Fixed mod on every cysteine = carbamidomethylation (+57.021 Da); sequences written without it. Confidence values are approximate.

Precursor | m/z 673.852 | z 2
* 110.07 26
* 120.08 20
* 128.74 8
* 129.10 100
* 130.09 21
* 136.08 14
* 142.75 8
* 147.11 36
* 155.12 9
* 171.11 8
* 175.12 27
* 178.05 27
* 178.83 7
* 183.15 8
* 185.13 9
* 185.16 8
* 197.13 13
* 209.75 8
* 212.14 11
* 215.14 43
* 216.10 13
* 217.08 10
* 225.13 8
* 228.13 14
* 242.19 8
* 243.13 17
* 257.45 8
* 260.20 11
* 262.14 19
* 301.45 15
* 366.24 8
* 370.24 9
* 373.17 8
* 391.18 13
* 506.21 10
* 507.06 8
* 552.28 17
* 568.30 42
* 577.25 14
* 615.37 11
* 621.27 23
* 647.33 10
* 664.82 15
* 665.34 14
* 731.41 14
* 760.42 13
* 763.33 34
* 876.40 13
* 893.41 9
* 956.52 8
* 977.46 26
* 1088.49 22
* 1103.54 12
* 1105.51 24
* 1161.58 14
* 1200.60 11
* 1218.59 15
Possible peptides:
1. KLQTIWADEDK (99%)
Mods: none; Share of listed intensity explained: 43%; Bonds covered: 10 of 10; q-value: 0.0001; Precursor neutral mass: 1345.689 Da; Residues the ladder does not order: none
Marked peaks: y1-H2O = 129.10, y1 = 147.11, y6 = 763.33, y8 = 977.46, y9 = 1105.51, y9-NH3 = 1088.49, y1-NH3 = 130.09, y2 = 262.14, y10 = 1218.59, y5 = 577.25, p-NH3++ = 665.34, y3 = 391.18, y7 = 876.40, b10 = 1200.60, y4 = 506.21, b3 = 370.24, b2 = 242.19, b8 = 956.52, y3-H2O = 373.17

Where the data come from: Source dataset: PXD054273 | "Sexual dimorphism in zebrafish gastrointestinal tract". The sample comes from Danio rerio. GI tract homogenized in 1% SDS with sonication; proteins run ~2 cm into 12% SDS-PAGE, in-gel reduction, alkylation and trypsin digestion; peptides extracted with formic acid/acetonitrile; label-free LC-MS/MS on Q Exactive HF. Sample conditions: material: gastrointestinal tract. The digesting enzyme was trypsin. MS/MS on Q Exactive HF, fragmentation by HCD.